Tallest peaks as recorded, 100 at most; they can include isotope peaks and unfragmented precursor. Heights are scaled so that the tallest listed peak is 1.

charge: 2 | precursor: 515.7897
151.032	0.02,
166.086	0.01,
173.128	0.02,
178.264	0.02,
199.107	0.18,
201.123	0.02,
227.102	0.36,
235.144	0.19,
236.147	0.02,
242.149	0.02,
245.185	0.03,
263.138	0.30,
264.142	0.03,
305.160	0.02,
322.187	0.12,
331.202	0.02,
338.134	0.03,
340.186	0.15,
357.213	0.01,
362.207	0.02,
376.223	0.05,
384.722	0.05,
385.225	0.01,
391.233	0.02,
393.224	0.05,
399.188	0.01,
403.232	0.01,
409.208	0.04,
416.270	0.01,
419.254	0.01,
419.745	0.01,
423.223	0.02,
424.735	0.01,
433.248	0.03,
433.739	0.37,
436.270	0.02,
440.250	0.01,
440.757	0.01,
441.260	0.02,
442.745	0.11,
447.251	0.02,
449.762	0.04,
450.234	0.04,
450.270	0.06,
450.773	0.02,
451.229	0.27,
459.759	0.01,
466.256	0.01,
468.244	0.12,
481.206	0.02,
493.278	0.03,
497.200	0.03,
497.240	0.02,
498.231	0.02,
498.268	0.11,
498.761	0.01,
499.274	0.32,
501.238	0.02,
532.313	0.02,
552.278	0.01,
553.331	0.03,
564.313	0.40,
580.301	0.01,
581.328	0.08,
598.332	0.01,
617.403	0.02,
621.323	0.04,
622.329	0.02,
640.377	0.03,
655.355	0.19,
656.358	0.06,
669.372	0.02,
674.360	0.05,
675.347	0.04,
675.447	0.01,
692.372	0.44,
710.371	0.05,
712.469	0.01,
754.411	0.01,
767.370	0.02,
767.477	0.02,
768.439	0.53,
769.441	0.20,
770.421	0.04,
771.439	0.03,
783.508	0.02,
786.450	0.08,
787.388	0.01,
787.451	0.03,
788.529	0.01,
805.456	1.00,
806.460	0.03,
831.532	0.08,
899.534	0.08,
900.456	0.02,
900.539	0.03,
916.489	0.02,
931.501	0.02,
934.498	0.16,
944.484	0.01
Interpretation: VYIGVHVPF (almost certain, 99%)
Mods: none; Formula: C52H75N11O11; Calculated monoisotopic mass: 1029.5648 Da; Precursor error: +0.1 ppm; Share of listed intensity explained: 24%; Cleavages seen: 8 of 8; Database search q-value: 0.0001; Taxon: Homo sapiens; Stretches of unproven order: none
Labelled peaks: {"166.086": "y1", "235.144": "a2", "236.147": "a2 isotope", "263.138": "b2", "264.142": "b2 isotope", "362.207": "y3", "376.223": "b3", "384.722": "b7++", "385.225": "b7++ isotope", "393.224": "internal GVHV", "433.248": "b4", "466.256": "y8++", "532.313": "b5", "598.332": "y5", "655.355": "y6", "656.358": "y6 isotope", "669.372": "b6", "768.439": "b7", "769.441": "b7 isotope", "931.501": "y8"}

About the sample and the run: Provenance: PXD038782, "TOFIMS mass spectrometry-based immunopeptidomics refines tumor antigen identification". The sample originates from Homo sapiens. Take into account that no protease digestion was applied to these peptides. MS/MS fragmentation: CID.